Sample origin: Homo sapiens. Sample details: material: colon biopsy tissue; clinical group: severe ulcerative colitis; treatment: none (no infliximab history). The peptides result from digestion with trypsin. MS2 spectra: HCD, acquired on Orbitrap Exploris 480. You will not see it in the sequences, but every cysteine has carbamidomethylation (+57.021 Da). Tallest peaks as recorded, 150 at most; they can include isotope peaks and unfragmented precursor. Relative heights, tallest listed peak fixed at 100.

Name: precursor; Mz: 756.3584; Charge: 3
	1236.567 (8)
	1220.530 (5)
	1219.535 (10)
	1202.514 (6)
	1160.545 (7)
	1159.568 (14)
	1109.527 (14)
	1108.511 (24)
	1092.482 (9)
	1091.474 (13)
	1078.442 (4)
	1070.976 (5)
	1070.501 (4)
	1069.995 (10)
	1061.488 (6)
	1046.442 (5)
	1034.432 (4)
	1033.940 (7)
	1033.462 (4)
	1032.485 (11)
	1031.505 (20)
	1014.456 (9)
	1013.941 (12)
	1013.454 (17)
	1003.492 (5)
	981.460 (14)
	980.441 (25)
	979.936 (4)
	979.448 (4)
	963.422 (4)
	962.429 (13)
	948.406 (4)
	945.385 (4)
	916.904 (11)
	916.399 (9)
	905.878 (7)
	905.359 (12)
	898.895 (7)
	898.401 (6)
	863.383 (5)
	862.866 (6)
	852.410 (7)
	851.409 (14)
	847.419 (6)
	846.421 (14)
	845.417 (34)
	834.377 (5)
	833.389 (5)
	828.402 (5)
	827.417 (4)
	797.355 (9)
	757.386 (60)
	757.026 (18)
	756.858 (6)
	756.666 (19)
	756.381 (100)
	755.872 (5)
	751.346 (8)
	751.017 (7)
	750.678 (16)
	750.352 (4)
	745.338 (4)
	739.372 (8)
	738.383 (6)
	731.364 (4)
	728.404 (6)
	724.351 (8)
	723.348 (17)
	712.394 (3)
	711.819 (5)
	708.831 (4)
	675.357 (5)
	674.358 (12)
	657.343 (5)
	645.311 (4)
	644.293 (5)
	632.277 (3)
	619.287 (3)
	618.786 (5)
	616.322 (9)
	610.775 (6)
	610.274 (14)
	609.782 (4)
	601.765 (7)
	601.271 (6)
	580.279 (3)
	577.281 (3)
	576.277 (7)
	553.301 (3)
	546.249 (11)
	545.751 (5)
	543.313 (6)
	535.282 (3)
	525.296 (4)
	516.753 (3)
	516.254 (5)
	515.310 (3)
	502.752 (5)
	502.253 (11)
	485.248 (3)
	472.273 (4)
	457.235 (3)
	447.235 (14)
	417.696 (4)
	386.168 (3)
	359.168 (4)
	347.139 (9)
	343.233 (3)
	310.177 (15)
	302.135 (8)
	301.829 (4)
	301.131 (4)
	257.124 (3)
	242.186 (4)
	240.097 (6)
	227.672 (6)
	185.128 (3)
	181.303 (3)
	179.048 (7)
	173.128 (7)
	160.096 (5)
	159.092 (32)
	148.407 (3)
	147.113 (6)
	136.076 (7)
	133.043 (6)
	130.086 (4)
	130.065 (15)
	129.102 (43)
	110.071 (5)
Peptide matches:
1. KLTEAMGGGWQQEQFEHYK: 0.99
Mods: none
Error: +2.5 ppm
Explained intensity: 54%
Bonds covered: 17 of 18
From protein: Switch-associated protein 70 (SWAP70, Q9UH65)
Location: 145-163
Taxon: Homo sapiens
Neutral mass: 2266.053 Da
What each peak is: immonium H at 110.07, y1-H2O+ at 129.10, y1-NH3+ at 130.09, immonium Y at 136.08, y1+ at 147.11, immonium W at 159.09, immonium W M+1 at 160.10, b2+ at 242.19, QQ internal at 257.12, HY internal at 301.13, TEA internal at 302.14, y2+ at 310.18, b3+ at 343.23, QQE internal at 386.17, y6-NH3++ at 417.70, y3+ at 447.24, b4+ at 472.27, b10++ at 516.25, b10++ M+1 at 516.75, b5-H2O+ at 525.30, b5+ at 543.31, y8-H2O++ at 545.75, y8-NH3++ at 546.25, y4+ at 576.28, y4+ M+1 at 577.28, b11++ at 580.28, y9-H2O++ at 609.78, y9-NH3++ at 610.27, y9-NH3++ M+1 at 610.78, y9++ at 618.79, y9++ M+1 at 619.29, b6+ at 674.36, b6+ M+1 at 675.36, b13++ at 708.83, y10++ at 711.82, y5+ at 723.35, y5+ M+1 at 724.35, b7+ at 731.36, parent-H2O+++ at 750.35, parent-NH3+++ at 750.68, parent-NH3+++ M+1 at 751.02, parent-NH3+++ M+2 at 751.35, y13++ at 797.36, b9-H2O+ at 827.42, b9-NH3+ at 828.40, y6-H2O+ at 833.39, y6-NH3+ at 834.38, b9+ at 845.42, b9+ M+1 at 846.42, b9+ M+2 at 847.42, y6+ at 851.41, y6+ M+1 at 852.41, y14++ at 862.87, y15++ at 898.40, y15++ M+1 at 898.90, y7-H2O+ at 962.43, b17++ at 979.45, y7+ at 980.44, y17++ at 1013.45, b10+ at 1031.51, y18-NH3++ at 1061.49, y18++ at 1070.00, y18++ M+1 at 1070.50, y8-NH3+ at 1091.47, y8-NH3+ M+1 at 1092.48, y8+ at 1108.51, b11+ at 1159.57, y9-NH3+ at 1219.54, y9-NH3+ M+1 at 1220.53, y9+ at 1236.57